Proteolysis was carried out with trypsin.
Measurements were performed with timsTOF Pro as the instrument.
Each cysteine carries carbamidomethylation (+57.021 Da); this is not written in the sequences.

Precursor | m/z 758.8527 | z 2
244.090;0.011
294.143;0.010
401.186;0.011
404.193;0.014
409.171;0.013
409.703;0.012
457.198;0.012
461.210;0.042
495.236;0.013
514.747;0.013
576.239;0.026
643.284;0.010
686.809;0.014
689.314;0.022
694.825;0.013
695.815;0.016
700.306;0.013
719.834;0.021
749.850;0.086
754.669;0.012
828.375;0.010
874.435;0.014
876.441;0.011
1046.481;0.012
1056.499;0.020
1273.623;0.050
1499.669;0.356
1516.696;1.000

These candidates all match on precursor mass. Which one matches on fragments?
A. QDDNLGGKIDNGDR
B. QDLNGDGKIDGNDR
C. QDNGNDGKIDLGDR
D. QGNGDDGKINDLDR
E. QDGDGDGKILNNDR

Candidate B, QDLNGDGKIDGNDR.

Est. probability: 0.99
Assigned peaks: {"b2": 244.09, "y3": 404.19, "y4": 461.21, "y9(2+)": 495.24, "y10-H2O(2+)": 514.75, "y5": 576.24, "y6": 689.31, "y13(2+)": 694.83, "p-H2O(2+)": 749.85, "b8": 828.38, "y8": 874.44, "y10": 1046.48, "b10": 1056.50, "y12": 1273.62, "p": 1516.70}